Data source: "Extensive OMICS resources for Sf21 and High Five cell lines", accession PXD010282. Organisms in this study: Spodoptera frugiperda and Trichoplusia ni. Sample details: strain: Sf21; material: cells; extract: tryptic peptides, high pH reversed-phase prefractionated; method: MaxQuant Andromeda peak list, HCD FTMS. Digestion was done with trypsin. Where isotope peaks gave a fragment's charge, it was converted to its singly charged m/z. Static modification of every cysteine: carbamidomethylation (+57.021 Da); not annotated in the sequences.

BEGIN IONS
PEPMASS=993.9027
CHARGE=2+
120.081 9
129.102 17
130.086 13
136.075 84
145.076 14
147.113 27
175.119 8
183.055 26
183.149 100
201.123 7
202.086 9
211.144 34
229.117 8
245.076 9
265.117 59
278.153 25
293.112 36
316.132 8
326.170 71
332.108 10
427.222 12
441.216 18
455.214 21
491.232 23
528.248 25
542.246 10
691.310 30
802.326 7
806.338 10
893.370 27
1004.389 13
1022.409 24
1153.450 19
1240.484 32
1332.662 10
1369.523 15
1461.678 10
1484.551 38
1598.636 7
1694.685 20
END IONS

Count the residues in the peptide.
Number of residues: 16.

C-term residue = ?
It is lysine (K).

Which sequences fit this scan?
YEPLDESMESDYSYMK
Confidence: 0.99

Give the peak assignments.
mz,ion
129.10,y1-18
130.09,y1-17
136.08,imm(Y)
147.11,y1
183.15,internal PL-28
201.12,internal LD-28
211.14,internal PL
229.12,internal LD
245.08,internal DE
265.12,a2
278.15,y2
293.11,b2
326.17,internal PLD
332.11,internal DES
441.22,y3
455.21,internal EPLD
528.25,y4
542.25,internal PLDES
691.31,y5
806.34,y6
893.37,y7
1022.41,y8
1153.45,y9
1240.48,y10
1369.52,y11
1484.55,y12
1694.69,y14

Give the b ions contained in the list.
b2.

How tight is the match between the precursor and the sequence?
Taking 993.9028 as the calculated m/z, the error equals -0.1 ppm.

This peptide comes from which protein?
6-phosphofructo-2-kinase/fructose-2, 6-bisphosphatase isoform X1 (LOC118269058, A0A9R0EK07, Spodoptera frugiperda), residues 231 to 246.